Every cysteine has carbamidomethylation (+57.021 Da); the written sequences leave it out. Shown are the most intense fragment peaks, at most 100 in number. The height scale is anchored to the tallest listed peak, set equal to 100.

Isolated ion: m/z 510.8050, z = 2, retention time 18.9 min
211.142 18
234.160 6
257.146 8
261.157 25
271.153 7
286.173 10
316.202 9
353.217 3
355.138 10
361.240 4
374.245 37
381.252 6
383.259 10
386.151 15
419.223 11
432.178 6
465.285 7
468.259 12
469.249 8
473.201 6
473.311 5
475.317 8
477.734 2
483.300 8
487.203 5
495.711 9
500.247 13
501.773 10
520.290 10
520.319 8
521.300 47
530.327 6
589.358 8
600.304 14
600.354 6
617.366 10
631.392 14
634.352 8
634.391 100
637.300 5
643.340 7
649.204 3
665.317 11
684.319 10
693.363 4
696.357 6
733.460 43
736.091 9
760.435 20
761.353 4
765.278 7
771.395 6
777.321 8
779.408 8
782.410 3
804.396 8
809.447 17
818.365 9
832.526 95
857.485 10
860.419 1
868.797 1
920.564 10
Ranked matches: {"TSVVLFLNK": 0.99}
Mods: none; Theoretical neutral mass: 1019.6015 Da; Intensity explained: 46%; Bonds covered: 6 of 8; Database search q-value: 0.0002; Protein: Guanine nucleotide-binding protein alpha-2 subunit (GPA2, P10823); Protein positions: 358-366; Taxon: Saccharomyces cerevisiae; Order taken from the database: T1-S2, N8-K9
Explained peaks: 634.391 y5 | 832.526 y7 | 521.300 y4 | 733.460 y6 | 374.245 y3 | 261.157 y2 | 857.485 b8-NH3 | 617.366 y5-NH3 | 473.311 internal-VLFL

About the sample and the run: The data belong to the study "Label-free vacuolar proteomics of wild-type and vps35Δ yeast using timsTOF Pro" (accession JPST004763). Organism of origin: Saccharomyces cerevisiae. Experimental condition: strain: BY4741; material: isolated vacuoles; genotype: vps35 deletion; time: stationary phase. Protein cleavage by trypsin. MS instrument: timsTOF Pro.